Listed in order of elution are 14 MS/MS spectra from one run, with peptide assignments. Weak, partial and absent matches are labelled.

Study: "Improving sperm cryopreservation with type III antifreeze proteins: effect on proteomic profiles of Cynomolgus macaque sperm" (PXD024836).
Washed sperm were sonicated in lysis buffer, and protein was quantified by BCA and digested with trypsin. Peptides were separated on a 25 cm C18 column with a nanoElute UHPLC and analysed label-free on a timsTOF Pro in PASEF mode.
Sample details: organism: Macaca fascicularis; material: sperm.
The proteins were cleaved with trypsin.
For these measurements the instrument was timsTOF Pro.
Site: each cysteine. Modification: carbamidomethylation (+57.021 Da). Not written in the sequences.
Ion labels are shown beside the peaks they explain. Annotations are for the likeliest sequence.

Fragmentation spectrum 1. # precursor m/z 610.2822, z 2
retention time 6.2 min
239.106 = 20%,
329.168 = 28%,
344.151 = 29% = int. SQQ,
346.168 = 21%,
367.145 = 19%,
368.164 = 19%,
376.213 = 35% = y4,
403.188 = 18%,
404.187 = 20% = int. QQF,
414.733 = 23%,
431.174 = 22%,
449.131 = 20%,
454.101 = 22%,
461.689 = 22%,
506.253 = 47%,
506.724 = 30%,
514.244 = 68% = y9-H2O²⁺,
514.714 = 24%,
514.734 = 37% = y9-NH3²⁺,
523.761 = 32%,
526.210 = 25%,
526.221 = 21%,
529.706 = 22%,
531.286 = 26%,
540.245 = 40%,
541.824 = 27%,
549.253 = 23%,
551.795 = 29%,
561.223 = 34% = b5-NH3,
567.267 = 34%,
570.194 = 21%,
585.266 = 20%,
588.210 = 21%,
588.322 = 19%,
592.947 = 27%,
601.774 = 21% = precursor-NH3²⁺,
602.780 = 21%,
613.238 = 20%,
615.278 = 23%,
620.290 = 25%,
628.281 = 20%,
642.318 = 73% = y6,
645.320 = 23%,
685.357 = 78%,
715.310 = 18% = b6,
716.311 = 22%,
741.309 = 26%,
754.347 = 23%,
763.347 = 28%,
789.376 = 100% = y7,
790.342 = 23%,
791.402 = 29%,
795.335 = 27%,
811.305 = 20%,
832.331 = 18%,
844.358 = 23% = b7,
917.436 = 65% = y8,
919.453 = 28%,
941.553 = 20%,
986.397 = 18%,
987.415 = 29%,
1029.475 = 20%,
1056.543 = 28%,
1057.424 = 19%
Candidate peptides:
1. SSQQFHEAASK - 0.98
Molecular formula: C51H78N16O19; Calculated mass: 1218.5629 Da

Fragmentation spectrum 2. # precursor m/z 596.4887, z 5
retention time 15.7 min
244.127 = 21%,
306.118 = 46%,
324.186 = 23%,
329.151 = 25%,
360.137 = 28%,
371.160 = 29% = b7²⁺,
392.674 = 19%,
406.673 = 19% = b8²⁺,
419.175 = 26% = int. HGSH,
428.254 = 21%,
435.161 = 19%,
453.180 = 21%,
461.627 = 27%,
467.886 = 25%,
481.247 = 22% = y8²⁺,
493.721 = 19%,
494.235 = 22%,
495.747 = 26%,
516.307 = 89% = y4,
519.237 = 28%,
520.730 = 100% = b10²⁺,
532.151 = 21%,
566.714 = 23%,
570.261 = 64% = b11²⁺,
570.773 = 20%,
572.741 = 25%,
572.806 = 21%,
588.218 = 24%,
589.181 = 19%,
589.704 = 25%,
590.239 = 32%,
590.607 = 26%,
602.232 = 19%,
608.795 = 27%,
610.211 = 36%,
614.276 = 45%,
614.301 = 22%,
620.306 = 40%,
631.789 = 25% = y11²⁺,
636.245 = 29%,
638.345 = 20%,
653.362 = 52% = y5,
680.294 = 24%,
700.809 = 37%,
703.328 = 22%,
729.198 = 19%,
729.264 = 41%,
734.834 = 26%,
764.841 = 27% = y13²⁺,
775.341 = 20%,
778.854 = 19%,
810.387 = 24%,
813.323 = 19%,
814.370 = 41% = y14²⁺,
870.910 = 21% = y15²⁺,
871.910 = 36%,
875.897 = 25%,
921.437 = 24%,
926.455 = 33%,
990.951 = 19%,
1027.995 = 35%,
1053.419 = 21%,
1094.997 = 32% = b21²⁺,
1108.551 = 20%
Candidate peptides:
1. HQHGSHGALDVVIVEHEGDGNHHLVQ(deam)R - 0.85
Molecular formula: C126H192N44O41; Calculated mass: 2977.4292 Da

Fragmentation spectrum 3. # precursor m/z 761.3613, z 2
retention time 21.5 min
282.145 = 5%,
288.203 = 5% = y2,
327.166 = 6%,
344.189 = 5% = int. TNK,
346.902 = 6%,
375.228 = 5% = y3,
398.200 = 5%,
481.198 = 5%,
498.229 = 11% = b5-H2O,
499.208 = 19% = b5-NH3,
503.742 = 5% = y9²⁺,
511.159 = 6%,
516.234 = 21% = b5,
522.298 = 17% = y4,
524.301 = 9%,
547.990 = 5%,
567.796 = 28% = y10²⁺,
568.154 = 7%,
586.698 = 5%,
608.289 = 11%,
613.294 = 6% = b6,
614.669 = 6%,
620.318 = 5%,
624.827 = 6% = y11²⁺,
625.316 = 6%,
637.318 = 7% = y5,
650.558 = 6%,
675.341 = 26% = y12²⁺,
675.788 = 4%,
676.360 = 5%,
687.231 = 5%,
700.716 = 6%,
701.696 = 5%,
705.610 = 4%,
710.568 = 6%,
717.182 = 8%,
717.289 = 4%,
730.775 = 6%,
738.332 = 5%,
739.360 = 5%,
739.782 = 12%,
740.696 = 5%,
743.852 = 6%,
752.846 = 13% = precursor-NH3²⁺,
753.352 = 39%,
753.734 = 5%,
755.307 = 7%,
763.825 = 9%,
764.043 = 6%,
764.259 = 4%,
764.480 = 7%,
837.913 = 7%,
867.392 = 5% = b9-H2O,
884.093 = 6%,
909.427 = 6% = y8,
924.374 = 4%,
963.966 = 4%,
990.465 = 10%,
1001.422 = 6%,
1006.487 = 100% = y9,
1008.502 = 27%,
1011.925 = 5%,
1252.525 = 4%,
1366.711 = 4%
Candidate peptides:
1. GDTNKPGNTDFSIR - 0.99
Molecular formula: C63H100N20O24; Calculated mass: 1520.7219 Da

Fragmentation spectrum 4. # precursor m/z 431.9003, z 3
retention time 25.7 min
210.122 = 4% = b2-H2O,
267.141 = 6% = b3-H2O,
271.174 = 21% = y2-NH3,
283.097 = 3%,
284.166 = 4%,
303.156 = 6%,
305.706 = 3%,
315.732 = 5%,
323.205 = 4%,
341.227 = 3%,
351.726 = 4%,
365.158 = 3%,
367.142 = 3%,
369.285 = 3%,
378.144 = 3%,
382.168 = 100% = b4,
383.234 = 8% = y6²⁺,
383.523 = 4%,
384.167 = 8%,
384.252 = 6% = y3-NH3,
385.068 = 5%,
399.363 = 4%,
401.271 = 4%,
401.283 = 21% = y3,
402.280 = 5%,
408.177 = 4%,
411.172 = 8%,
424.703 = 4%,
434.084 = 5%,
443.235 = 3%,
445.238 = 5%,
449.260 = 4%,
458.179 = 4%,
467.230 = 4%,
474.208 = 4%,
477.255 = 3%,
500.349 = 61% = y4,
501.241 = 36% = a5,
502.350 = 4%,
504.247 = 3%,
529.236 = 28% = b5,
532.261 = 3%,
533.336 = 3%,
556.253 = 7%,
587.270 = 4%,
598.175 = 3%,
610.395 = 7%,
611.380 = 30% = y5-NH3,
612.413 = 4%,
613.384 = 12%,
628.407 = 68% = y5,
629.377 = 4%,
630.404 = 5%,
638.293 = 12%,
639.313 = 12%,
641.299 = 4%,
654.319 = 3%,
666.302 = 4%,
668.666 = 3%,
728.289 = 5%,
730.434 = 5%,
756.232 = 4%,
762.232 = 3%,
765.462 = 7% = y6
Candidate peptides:
1. QVGD(-h2o)FHQVIIR - 0.80

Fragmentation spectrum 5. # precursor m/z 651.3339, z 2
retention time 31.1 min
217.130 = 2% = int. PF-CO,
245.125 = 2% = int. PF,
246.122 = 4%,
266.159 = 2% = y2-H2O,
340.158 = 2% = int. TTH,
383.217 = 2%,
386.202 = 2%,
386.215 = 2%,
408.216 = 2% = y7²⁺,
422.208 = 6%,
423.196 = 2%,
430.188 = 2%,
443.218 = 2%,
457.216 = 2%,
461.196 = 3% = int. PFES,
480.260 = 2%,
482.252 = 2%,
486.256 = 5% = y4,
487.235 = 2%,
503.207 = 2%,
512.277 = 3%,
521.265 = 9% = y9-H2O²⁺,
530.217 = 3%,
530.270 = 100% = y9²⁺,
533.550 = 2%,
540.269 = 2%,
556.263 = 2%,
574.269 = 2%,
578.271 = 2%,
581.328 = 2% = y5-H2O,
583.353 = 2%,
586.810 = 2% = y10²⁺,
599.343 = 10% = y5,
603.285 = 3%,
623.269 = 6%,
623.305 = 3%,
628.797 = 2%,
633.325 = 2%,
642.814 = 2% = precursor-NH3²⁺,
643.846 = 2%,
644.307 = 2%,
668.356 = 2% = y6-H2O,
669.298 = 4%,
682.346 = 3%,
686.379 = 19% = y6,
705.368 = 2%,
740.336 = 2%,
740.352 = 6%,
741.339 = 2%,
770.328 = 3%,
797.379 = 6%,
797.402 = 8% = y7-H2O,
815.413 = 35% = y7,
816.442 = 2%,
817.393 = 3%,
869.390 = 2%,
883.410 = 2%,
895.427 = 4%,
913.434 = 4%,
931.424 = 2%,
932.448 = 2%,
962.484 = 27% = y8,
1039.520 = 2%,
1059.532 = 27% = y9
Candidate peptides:
1. EIPFESLTTHK - 0.99
Molecular formula: C59H92N14O19; Calculated mass: 1300.6663 Da

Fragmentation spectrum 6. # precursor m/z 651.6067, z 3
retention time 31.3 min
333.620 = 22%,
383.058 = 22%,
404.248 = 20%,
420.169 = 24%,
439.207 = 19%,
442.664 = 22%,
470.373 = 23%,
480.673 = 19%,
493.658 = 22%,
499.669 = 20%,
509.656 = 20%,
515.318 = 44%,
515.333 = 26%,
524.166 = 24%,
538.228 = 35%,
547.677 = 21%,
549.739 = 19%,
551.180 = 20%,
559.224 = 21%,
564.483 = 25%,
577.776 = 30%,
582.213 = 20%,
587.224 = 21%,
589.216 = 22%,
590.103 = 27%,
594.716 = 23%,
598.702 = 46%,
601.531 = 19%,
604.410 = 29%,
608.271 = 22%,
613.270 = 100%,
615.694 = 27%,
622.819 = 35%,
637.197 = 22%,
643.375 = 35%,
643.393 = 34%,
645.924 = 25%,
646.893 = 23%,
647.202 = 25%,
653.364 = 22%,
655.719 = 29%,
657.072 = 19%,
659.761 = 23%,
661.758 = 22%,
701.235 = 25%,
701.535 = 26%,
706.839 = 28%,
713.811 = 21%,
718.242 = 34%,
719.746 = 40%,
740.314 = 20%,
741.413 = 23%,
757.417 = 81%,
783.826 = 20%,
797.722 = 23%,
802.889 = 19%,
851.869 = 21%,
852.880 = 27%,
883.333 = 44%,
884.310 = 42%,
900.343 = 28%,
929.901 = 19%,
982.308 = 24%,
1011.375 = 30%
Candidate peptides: no peptide assigned

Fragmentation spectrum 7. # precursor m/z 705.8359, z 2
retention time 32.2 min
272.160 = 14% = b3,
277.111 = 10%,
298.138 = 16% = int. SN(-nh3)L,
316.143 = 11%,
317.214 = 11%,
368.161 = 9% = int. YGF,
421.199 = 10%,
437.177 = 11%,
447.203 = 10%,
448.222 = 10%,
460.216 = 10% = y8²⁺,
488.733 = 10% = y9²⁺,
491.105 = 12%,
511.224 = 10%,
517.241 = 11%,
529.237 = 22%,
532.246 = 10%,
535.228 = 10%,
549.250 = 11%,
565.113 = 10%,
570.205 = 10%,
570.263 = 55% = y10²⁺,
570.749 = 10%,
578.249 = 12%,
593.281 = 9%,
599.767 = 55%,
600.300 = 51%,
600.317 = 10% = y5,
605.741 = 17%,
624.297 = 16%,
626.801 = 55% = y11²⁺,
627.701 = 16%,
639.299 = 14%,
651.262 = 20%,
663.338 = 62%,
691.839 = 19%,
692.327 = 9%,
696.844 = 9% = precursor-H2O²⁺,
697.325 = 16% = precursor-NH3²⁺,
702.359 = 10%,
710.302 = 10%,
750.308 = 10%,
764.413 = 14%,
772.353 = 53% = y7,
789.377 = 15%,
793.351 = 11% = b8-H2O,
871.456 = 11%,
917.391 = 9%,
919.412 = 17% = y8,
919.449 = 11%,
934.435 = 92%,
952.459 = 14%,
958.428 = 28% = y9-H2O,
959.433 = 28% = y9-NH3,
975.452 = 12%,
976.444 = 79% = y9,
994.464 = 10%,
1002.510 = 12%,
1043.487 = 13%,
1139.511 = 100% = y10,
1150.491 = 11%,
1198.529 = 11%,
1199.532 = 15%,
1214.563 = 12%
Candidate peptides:
1. SAIYGFGDQSN(-nh3)LR - 0.25
2. SAIYGFGDQ(-nh3)SNLR - 0.15
The site of the modification is ambiguous.

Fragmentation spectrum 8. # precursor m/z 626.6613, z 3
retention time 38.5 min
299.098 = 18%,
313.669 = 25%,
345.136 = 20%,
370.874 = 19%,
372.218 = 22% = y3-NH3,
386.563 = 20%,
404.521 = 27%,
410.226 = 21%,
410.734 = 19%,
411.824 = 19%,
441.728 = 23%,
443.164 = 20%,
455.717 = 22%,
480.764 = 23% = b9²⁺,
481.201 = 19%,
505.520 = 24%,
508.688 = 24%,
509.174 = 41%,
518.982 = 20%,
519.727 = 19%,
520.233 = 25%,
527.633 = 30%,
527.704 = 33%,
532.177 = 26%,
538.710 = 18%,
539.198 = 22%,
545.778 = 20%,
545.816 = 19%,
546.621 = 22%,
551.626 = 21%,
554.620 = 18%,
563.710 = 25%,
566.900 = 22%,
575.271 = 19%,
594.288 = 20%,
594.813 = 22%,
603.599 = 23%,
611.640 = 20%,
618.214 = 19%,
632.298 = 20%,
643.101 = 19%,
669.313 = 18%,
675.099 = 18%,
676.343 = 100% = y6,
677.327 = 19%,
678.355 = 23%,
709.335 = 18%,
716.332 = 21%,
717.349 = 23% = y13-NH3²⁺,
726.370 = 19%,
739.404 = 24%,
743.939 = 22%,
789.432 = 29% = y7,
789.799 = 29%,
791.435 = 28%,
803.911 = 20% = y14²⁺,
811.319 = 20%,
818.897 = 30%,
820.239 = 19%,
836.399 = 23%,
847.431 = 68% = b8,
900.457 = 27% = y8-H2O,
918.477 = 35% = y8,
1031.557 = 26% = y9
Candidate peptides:
1. ATVRPPD(-h2o)QLELTDAELK - 0.20
2. AT(-h2o)VRPPDQLELTDAELK - 0.15
The site of the modification is ambiguous.

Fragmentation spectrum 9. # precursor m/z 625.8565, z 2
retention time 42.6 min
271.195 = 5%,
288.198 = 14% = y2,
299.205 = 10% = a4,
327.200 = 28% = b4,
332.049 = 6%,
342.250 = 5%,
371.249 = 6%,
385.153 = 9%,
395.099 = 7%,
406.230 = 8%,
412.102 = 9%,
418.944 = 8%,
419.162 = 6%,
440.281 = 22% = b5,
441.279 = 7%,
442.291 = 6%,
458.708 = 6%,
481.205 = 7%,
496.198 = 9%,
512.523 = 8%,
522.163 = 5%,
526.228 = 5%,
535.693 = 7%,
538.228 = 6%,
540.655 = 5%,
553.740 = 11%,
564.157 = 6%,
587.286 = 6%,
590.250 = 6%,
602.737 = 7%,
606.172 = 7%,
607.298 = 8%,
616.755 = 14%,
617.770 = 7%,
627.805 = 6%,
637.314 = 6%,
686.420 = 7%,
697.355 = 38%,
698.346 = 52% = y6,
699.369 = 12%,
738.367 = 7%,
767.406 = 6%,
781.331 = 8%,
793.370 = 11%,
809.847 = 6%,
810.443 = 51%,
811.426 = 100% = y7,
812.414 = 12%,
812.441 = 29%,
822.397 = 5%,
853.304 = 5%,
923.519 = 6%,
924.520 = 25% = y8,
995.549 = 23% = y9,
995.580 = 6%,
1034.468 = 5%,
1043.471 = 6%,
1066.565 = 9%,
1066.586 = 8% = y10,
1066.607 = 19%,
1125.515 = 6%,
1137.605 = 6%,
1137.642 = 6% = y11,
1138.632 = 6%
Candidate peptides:
1. IAAAILN(-nh3)TPDLR - 0.70

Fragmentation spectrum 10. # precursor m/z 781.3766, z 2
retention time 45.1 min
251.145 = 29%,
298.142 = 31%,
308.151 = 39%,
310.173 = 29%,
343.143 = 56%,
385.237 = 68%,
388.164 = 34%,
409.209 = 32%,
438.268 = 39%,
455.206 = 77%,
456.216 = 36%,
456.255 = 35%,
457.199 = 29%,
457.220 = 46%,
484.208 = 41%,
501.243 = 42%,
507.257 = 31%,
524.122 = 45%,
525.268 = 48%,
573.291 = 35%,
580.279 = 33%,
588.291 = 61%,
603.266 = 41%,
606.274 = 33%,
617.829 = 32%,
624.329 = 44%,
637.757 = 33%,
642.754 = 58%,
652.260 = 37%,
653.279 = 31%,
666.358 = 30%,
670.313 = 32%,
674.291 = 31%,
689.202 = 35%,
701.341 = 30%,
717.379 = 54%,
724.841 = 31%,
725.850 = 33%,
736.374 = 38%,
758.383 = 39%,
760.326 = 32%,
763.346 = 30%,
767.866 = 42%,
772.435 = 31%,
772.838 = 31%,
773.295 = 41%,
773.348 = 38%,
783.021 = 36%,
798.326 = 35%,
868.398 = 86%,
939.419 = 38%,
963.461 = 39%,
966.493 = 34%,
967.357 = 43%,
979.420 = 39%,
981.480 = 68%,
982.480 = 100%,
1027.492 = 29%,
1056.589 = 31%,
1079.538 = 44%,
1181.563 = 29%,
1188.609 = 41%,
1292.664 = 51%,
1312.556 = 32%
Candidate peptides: not identified

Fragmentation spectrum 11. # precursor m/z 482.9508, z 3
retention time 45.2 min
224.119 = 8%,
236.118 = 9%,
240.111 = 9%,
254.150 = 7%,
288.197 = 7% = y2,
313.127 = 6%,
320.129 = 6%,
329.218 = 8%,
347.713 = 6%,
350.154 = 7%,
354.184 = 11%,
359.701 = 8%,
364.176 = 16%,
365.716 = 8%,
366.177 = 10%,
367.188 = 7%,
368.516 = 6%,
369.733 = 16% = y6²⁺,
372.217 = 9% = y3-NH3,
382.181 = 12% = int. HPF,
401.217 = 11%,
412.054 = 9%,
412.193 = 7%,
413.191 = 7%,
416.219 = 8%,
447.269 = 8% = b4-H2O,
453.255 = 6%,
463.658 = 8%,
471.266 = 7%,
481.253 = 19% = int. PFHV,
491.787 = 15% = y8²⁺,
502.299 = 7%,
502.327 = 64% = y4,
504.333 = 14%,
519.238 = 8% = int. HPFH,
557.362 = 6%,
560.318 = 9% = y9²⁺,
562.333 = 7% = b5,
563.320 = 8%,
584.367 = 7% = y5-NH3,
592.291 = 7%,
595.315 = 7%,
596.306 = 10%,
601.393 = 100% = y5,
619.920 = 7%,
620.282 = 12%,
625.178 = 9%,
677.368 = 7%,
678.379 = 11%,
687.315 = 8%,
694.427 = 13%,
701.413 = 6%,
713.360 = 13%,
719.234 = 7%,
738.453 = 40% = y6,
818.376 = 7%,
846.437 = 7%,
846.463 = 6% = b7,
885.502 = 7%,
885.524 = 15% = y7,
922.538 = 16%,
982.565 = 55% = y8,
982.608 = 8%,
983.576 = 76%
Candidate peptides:
1. LITHPFHVITLR - 0.99
Molecular formula: C69H111N19O15; Calculated mass: 1445.8507 Da

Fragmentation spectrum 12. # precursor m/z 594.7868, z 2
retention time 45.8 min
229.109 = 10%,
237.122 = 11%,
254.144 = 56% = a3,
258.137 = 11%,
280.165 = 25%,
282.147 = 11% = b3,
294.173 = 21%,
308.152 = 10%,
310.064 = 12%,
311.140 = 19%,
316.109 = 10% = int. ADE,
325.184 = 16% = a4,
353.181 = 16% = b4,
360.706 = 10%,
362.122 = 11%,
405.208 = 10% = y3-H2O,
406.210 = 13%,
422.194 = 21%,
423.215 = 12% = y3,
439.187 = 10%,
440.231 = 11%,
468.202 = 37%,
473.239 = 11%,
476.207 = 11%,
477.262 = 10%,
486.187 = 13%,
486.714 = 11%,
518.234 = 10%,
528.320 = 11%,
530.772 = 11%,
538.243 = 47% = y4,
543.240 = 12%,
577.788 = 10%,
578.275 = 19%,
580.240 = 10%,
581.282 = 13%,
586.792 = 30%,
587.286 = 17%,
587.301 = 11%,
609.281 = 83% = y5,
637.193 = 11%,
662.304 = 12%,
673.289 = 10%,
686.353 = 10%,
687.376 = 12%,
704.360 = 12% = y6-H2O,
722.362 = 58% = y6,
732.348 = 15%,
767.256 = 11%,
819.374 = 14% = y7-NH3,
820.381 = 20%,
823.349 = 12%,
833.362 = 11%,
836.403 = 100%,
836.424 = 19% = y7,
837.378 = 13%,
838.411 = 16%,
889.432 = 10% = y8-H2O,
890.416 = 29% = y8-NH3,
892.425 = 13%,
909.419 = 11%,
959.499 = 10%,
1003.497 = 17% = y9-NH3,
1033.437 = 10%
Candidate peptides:
1. AD(-h2o)IANLADEFK - 0.85
Molecular formula: C53H81N13O18; Calculated mass: 1187.5823 Da

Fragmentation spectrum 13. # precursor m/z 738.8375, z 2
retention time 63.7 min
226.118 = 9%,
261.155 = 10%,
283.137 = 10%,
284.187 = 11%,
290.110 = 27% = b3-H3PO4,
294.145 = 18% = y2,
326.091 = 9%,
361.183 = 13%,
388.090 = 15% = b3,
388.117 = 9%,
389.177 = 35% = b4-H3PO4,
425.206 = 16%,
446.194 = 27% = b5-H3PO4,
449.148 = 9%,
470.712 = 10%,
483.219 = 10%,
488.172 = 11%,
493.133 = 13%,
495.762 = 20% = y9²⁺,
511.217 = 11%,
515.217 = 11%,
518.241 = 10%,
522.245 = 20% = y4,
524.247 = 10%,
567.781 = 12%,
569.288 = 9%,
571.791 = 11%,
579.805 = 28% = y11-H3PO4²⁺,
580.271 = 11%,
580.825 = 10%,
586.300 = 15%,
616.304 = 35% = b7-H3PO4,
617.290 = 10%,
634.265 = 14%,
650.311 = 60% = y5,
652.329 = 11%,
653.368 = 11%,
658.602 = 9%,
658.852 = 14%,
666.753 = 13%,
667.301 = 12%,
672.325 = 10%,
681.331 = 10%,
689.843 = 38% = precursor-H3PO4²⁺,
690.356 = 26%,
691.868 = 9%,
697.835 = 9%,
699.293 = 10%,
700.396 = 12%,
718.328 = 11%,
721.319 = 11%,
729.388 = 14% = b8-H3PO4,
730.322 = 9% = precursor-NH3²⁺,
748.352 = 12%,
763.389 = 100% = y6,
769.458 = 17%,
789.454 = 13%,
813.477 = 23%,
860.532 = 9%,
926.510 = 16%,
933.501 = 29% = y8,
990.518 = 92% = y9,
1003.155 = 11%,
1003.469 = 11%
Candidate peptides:
1. GYS(ph)VGGLLQEVM(ox)K - 0.98
Molecular formula: C61H102N15O23PS; Calculated mass: 1475.6731 Da

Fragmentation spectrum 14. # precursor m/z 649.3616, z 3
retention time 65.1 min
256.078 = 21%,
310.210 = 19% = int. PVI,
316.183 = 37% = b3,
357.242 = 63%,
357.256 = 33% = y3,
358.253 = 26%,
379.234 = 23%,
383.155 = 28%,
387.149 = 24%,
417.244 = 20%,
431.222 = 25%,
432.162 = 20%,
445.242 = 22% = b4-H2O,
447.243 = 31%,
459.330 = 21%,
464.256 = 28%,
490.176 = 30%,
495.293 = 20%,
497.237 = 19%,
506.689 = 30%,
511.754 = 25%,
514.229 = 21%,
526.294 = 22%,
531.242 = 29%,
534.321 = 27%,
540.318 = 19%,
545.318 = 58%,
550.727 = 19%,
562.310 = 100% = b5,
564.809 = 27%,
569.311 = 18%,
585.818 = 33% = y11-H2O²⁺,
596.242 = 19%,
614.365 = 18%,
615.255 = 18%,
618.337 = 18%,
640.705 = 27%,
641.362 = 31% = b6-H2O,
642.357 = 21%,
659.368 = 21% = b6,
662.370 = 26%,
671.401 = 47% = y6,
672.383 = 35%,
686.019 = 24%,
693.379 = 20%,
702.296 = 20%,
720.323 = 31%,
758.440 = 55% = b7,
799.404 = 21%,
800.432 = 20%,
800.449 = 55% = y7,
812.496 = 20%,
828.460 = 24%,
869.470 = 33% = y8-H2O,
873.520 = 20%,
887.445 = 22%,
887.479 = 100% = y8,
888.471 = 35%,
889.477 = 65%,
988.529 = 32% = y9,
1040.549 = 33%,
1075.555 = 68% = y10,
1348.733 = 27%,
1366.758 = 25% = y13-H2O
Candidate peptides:
1. TLTFVPVISTSETNVPLK - 0.99
Molecular formula: C89H148N20O28; Calculated mass: 1945.0772 Da